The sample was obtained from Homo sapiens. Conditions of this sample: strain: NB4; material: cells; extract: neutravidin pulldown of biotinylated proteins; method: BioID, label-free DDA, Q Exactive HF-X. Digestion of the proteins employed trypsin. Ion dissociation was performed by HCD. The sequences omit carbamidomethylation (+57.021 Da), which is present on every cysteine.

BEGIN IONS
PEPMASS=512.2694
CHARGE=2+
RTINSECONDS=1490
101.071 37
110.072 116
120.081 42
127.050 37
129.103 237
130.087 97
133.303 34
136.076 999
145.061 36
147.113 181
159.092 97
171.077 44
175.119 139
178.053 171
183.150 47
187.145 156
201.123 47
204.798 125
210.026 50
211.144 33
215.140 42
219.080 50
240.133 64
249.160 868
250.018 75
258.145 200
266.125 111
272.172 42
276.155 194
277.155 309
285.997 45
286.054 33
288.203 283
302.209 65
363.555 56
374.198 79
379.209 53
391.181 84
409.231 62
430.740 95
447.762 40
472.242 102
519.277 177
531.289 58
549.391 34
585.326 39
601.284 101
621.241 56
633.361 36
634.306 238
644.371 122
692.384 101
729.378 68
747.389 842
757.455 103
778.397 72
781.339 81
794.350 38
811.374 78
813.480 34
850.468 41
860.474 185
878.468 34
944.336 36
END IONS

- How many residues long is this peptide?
  8 residues in total.

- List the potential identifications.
  1. YLLDKDEK, probability 0.90

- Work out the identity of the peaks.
  129.103: y1-H2O; 130.087: y1-NH3; 136.076: imm(Y); 147.113: y1; 249.160: a2; 258.145: y2-H2O; 276.155: y2; 277.155: b2; 374.198: y6²⁺; 391.181: y3; 430.740: y7²⁺; 472.242: internal-LDKD; 519.277: y4; 633.361: b5; 634.306: y5; 729.378: y6-H2O; 747.389: y6; 860.474: y7